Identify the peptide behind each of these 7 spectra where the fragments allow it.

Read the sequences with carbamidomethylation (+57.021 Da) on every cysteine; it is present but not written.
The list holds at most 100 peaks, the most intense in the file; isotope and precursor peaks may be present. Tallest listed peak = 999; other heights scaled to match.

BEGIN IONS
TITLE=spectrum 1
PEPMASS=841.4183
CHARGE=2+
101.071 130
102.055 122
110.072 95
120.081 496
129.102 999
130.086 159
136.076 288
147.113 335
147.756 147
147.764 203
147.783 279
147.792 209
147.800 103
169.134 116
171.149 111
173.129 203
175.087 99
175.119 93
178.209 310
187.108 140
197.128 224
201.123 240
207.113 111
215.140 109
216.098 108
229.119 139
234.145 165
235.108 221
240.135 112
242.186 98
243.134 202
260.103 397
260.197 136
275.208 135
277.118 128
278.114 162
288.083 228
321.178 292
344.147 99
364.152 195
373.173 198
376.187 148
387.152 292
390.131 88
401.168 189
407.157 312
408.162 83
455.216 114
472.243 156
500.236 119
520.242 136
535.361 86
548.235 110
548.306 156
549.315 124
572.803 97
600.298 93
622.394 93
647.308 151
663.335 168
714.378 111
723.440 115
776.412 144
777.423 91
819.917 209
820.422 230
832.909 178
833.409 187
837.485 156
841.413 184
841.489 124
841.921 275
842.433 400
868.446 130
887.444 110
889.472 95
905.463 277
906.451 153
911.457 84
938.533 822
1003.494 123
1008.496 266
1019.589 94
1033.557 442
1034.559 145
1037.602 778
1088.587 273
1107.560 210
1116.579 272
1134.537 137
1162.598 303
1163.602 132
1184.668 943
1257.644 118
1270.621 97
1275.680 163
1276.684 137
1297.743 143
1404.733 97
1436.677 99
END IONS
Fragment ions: 147.113 (y1 +K); 234.145 (y2 +S); 321.178 (y3 +S); 548.306 (y5 +NL); 663.335 (y6 +D); 905.463 (y8 +EI); 1033.557 (y9 +K); 1162.598 (y10 +E); 1275.680 (y11 +L); 1404.733 (y12 +E); 277.118 (b2 +(+42.01)-SF); 129.102 (y1-H2O); 130.086 (y1-NH3); 572.803 (y10-H2O++); 102.055 (a1); 120.081 (immonium F); 549.315 (y5 isotope); 906.451 (y8 isotope); 1034.559 (y9 isotope); 1163.602 (y10 isotope); 1276.684 (y11 isotope)
Likeliest peptide: (+42.01)-SFELEKEIDNLSSK at M+1 (90%)

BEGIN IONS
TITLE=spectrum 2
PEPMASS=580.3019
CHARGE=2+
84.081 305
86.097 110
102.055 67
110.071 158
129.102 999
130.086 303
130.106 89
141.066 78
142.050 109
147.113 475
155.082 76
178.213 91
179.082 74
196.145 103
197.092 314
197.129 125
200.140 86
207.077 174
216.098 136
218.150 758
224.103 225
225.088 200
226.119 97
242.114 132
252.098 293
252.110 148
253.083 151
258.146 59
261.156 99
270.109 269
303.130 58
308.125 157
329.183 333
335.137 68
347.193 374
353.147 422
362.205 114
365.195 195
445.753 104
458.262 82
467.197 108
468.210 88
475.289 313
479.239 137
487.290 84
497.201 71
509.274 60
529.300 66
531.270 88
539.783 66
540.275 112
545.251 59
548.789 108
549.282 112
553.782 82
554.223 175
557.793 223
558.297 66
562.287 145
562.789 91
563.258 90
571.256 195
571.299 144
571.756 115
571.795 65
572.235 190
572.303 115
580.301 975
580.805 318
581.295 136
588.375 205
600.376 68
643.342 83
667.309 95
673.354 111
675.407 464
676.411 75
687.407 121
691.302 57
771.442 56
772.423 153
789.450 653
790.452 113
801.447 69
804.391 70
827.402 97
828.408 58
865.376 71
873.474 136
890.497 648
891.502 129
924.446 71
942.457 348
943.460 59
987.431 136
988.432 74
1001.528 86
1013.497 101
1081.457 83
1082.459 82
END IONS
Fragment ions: none made
Likeliest peptide: unassigned

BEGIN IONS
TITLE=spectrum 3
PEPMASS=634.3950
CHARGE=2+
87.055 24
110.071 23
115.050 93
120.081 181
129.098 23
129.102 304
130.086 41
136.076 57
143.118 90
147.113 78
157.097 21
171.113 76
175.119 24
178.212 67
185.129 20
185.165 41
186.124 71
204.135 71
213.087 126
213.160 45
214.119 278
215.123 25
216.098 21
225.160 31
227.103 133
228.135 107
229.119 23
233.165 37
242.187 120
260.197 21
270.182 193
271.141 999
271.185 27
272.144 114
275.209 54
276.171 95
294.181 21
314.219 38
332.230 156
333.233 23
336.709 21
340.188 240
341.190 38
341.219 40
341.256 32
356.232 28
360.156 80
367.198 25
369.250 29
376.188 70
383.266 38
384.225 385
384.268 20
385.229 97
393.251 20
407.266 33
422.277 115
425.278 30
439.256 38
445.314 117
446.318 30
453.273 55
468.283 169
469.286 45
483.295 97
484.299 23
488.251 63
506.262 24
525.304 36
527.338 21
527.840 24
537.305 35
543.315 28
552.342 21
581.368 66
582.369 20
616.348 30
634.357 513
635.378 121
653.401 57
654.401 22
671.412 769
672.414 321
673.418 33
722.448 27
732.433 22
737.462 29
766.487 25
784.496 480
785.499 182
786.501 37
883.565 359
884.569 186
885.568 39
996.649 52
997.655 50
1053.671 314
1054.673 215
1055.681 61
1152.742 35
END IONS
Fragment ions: 147.113 (y1 +K); 204.135 (y2 +G); 332.230 (y3 +K); 445.314 (y4 +L); 671.412 (y6 +PE); 784.496 (y7 +L); 883.565 (y8 +V); 996.649 (y9 +L); 1053.671 (y10 +G); 527.338 (y10++); 1152.742 (y11 +V); 129.102 (y1-H2O); 130.086 (y1-NH3); 186.124 (y2-H2O); 314.219 (y3-H2O); 653.401 (y6-H2O); 766.487 (y7-H2O); 185.129 (a2); 270.182 (internal VGL); 340.188 (internal LPE); 369.250 (internal VGLV); 383.266 (internal GLVL); 439.256 (internal VLPE); 453.273 (internal LPEL); 468.283 (internal PELK); 525.304 (internal PELKG); 271.185 (internal VGL isotope); 333.233 (y3 isotope); 341.190 (internal LPE isotope); 384.268 (internal GLVL isotope); 446.318 (y4 isotope); 469.286 (internal PELK isotope); 527.840 (y10++ isotope); 654.401 (y6-H2O isotope); 672.414 (y6 isotope); 673.418 (y6 2nd isotope); 785.499 (y7 isotope); 786.501 (y7 2nd isotope); 884.569 (y8 isotope); 885.568 (y8 2nd isotope); 997.655 (y9 isotope); 1054.673 (y10 isotope); 1055.681 (y10 2nd isotope)
Likeliest peptide: (+42.01)-AVGLVLPELKGK at M+2 (90%)

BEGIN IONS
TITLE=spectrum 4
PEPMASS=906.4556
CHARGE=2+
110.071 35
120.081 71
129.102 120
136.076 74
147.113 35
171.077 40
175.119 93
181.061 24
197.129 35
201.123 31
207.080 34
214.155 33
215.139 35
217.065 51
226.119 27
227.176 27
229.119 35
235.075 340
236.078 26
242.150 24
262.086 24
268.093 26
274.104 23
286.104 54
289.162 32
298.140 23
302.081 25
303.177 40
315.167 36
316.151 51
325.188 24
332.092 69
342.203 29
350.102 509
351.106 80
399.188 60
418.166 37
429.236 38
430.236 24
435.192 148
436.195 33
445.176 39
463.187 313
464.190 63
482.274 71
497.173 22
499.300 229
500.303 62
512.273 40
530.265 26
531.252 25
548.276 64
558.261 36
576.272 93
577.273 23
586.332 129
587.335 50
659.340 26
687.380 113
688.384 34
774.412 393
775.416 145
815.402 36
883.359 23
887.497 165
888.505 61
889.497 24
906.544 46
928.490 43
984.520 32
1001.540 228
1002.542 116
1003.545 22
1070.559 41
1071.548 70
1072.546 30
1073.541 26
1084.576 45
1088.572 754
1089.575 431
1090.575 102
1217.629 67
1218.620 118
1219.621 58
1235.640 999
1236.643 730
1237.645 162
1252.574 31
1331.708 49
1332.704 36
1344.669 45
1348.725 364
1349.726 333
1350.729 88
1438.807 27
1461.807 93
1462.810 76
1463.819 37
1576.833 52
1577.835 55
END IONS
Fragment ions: 175.119 (y1 +R); 289.162 (y2 +N); 499.300 (y4 +PL); 586.332 (y5 +S); 687.380 (y6 +T); 774.412 (y7 +S); 887.497 (y8 +L); 1001.540 (y9 +N); 1088.572 (y10 +S); 1235.640 (y11 +F); 1348.725 (y12 +L); 1461.807 (y13 +L); 1576.833 (y14 +D); 235.075 (b2 +M(+15.99)S); 350.102 (b3 +D); 463.187 (b4 +L); 576.272 (b5 +L); 482.274 (y4-NH3); 984.520 (y9-NH3); 1070.559 (y10-H2O); 1071.548 (y10-NH3); 1217.629 (y11-H2O); 1218.620 (y11-NH3); 1331.708 (y12-NH3); 171.077 (b2-CH4SO); 217.065 (b2-H2O); 286.104 (b3-CH4SO); 332.092 (b3-H2O); 399.188 (b4-CH4SO); 445.176 (b4-H2O); 512.273 (b5-CH4SO); 558.261 (b5-H2O); 659.340 (b6-CH4SO); 207.080 (a2); 435.192 (a4); 548.276 (a5); 201.123 (internal LS); 227.176 (internal LL); 229.119 (internal DL); 298.140 (internal SDL-H2O); 315.167 (internal SNL); 316.151 (internal SDL); 325.188 (internal PLN); 342.203 (internal DLL); 429.236 (internal SDLL); 120.081 (immonium F); 236.078 (b2 isotope); 351.106 (b3 isotope); 430.236 (internal SDLL isotope); 436.195 (a4 isotope); 464.190 (b4 isotope); 500.303 (y4 isotope); 577.273 (b5 isotope); 587.335 (y5 isotope); 688.384 (y6 isotope); 775.416 (y7 isotope); 888.505 (y8 isotope); 889.497 (y8 2nd isotope); 1002.542 (y9 isotope); 1003.545 (y9 2nd isotope); 1072.546 (y10-NH3 isotope); 1073.541 (y10-NH3 2nd isotope); 1089.575 (y10 isotope); 1090.575 (y10 2nd isotope); 1219.621 (y11-NH3 isotope); 1236.643 (y11 isotope); 1237.645 (y11 2nd isotope); 1332.704 (y12-NH3 isotope); 1349.726 (y12 isotope); 1350.729 (y12 2nd isotope); 1462.810 (y13 isotope); 1463.819 (y13 2nd isotope); 1577.835 (y14 isotope)
Likeliest peptide: M(+15.99)SDLLFSNLSTSPLNR at M+1 (99%)

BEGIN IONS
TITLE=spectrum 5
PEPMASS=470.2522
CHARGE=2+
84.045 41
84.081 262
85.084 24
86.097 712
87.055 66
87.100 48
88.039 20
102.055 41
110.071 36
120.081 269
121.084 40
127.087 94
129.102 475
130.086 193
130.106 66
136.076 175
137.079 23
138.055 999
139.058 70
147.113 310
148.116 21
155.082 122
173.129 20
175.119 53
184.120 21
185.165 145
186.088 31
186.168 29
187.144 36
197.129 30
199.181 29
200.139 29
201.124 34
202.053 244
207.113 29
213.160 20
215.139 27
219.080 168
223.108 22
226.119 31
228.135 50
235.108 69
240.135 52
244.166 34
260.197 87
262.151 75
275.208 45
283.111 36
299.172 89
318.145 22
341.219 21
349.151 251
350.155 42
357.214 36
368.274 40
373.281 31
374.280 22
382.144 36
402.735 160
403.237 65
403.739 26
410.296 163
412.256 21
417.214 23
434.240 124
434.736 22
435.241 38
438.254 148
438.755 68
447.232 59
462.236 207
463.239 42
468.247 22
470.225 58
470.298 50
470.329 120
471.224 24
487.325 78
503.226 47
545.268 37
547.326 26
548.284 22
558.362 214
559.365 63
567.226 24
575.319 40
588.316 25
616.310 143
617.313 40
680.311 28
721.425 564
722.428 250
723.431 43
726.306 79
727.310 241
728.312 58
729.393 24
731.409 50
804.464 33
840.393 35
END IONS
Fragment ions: 147.113 (y1 +K); 260.197 (y2 +I); 373.281 (y3 +L); 487.325 (y4 +N); 244.166 (y4++); 558.362 (y5 +A); 721.425 (y6 +Y); 434.736 (y7++ +M(+15.99)); 219.080 (b2 +AM(+15.99)); 382.144 (b3 +Y); 567.226 (b5 +AN); 680.311 (b6 +L); 129.102 (y1-H2O); 130.086 (y1-NH3); 804.464 (y7-CH4SO); 402.735 (y7-CH4SO++); 155.082 (b2-CH4SO); 318.145 (b3-CH4SO); 503.226 (b5-CH4SO); 616.310 (b6-CH4SO); 729.393 (b7-CH4SO); 438.254 (precursor-CH4SO++); 299.172 (internal ANL); 341.219 (internal NLI); 349.151 (internal YAN); 412.256 (internal ANLI); 462.236 (internal YANL); 84.081 (immonium K-NH3); 86.097 (immonium L/I); 87.055 (immonium N); 136.076 (immonium Y); 85.084 (immonium K-NH3 isotope); 87.100 (immonium L/I isotope); 130.106 (y1-H2O isotope); 137.079 (immonium Y isotope); 148.116 (y1 isotope); 350.155 (internal YAN isotope); 403.237 (y7-CH4SO++ isotope); 403.739 (y7-CH4SO++ 2nd isotope); 438.755 (precursor-CH4SO++ isotope); 463.239 (internal YANL isotope); 559.365 (y5 isotope); 617.313 (b6-CH4SO isotope); 722.428 (y6 isotope); 723.431 (y6 2nd isotope)
Likeliest peptide: AM(+15.99)YANLIK (99%)

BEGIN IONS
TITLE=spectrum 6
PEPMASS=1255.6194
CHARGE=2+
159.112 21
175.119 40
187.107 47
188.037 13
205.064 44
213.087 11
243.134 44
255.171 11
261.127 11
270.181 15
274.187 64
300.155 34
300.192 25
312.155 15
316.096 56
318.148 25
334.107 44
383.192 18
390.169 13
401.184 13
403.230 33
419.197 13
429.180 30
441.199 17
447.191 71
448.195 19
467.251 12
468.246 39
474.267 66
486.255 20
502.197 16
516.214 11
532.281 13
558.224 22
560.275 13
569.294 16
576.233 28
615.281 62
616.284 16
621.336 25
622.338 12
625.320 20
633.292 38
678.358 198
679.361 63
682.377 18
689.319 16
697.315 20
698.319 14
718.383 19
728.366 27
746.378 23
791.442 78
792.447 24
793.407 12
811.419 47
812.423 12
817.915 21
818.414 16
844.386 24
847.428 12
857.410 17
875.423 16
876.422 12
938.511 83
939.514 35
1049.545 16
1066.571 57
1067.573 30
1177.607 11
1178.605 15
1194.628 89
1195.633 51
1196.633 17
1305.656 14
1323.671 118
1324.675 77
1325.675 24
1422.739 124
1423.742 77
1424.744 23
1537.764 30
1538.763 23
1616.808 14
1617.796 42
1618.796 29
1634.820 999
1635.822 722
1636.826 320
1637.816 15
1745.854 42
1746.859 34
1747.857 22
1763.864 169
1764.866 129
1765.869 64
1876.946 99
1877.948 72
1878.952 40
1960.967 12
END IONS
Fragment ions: 175.119 (y1 +R); 274.187 (y2 +V); 403.230 (y3 +E); 474.267 (y4 +A); 621.336 (y5 +F); 678.358 (y6 +G); 791.442 (y7 +I); 938.511 (y8 +F); 1066.571 (y9 +Q); 1194.628 (y10 +Q); 1323.671 (y11 +E); 1422.739 (y12 +V); 1537.764 (y13 +D); 1634.820 (y14 +P); 817.915 (y14++); 1763.864 (y15 +E); 1876.946 (y16 +L); 187.107 (b2 +SV); 300.192 (b3 +L); 486.255 (b5 +EG); 633.292 (b6 +M(+15.99)); 746.378 (b7 +L); 875.423 (b8 +E); 1049.545 (y9-NH3); 1177.607 (y10-NH3); 1305.656 (y11-H2O); 1616.808 (y14-H2O); 1617.796 (y14-NH3); 1745.854 (y15-H2O); 468.246 (b5-H2O); 569.294 (b6-CH4SO); 615.281 (b6-H2O); 682.377 (b7-CH4SO); 728.366 (b7-H2O); 811.419 (b8-CH4SO); 857.410 (b8-H2O); 159.112 (a2); 718.383 (a7); 847.428 (a8); 205.064 (internal GM(+15.99)); 213.087 (internal PD); 243.134 (internal LE); 261.127 (internal M(+15.99)L); 300.155 (internal LEG); 312.155 (internal PDV); 316.096 (internal EGM(+15.99)-H2O); 318.148 (internal GM(+15.99)L); 334.107 (internal EGM(+15.99)); 390.169 (internal M(+15.99)LE); 441.199 (internal EPDV); 447.191 (internal LEGM(+15.99)); 697.315 (internal PDVEQQ); 448.195 (internal LEGM(+15.99) isotope); 616.284 (b6-H2O isotope); 622.338 (y5 isotope); 679.361 (y6 isotope); 698.319 (internal PDVEQQ isotope); 792.447 (y7 isotope); 812.423 (b8-CH4SO isotope); 818.414 (y14++ isotope); 876.422 (b8 isotope); 939.514 (y8 isotope); 1067.573 (y9 isotope); 1178.605 (y10-NH3 isotope); 1195.633 (y10 isotope); 1196.633 (y10 2nd isotope); 1324.675 (y11 isotope); 1325.675 (y11 2nd isotope); 1423.742 (y12 isotope); 1424.744 (y12 2nd isotope); 1538.763 (y13 isotope); 1618.796 (y14-NH3 isotope); 1635.822 (y14 isotope); 1636.826 (y14 2nd isotope); 1637.816 (y14 3rd isotope); 1746.859 (y15-H2O isotope); 1747.857 (y15-H2O 2nd isotope); 1764.866 (y15 isotope); 1765.869 (y15 2nd isotope); 1877.948 (y16 isotope); 1878.952 (y16 2nd isotope)
Likeliest peptide: SVLEGM(+15.99)LEPDVEQQFIGFAEVR at M+1 (99%)

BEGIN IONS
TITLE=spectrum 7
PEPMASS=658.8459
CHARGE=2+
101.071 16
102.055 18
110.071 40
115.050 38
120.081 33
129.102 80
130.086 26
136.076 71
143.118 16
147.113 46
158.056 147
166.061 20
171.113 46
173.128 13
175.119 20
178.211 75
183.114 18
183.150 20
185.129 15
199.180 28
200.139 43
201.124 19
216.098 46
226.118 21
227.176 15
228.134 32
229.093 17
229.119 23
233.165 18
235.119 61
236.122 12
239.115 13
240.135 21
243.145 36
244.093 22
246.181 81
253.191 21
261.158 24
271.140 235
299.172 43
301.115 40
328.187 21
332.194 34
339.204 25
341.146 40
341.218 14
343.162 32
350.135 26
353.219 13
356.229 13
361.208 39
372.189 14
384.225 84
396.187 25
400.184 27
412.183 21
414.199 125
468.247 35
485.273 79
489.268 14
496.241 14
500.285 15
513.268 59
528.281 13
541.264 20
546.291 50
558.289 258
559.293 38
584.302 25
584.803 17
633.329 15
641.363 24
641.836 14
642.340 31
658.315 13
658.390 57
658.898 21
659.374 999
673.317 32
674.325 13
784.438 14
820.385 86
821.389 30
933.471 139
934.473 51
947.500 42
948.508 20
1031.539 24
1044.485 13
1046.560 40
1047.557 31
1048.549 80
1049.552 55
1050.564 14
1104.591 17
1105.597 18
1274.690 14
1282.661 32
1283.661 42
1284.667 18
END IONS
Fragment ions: 147.113 (y1 +K); 332.194 (y3 +NA); 558.289 (y5 +PE); 673.317 (y6 +D); 820.385 (y7 +F); 933.471 (y8 +L); 1046.560 (y9 +I); 129.102 (y1-H2O); 130.086 (y1-NH3); 200.139 (y2-H2O); 201.124 (y2-NH3); 541.264 (y5-NH3); 341.146 (internal PEN); 412.183 (internal PENA); 489.268 (internal ILFD); 102.055 (immonium E); 120.081 (immonium F); 559.293 (y5 isotope); 674.325 (y6 isotope); 821.389 (y7 isotope); 934.473 (y8 isotope); 1047.557 (y9 isotope)
Likeliest peptide: (+42.01)-N(+0.98)LILFDPENAK (90%)

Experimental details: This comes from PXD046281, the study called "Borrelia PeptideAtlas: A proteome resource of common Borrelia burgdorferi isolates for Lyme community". The analysed material came from Borreliella burgdorferi. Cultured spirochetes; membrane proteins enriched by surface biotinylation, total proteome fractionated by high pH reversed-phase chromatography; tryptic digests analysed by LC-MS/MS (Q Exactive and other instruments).